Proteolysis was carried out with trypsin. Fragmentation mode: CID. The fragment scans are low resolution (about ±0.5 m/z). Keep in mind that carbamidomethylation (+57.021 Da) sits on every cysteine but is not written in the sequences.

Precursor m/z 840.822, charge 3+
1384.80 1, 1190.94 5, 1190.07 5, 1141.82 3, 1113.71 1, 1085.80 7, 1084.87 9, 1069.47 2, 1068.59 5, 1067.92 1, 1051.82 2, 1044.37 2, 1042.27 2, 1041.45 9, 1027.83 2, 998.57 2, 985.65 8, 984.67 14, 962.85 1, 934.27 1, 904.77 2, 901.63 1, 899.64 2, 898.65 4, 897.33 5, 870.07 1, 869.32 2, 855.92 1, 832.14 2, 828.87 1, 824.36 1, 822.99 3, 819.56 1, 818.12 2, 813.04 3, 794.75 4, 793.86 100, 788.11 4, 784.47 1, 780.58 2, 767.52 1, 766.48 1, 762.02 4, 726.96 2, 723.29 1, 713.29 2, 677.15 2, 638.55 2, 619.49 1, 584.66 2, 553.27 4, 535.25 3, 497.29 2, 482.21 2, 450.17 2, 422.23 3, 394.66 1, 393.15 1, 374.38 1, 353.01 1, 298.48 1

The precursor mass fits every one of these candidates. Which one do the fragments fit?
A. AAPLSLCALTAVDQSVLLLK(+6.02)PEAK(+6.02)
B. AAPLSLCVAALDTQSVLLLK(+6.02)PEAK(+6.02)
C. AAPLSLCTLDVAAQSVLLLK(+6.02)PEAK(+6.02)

It is A, AAPLSLCALTAVDQSVLLLK(+6.02)PEAK(+6.02).

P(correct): 99%
Assigned peaks:
422.23,b5-H2O
553.27,b6
762.02,y14++
793.86,y22+++
897.33,b9
904.77,y17++
984.67,y18++
1041.45,y19++ or a11
1084.87,y20++ or b21++
1190.07,y22++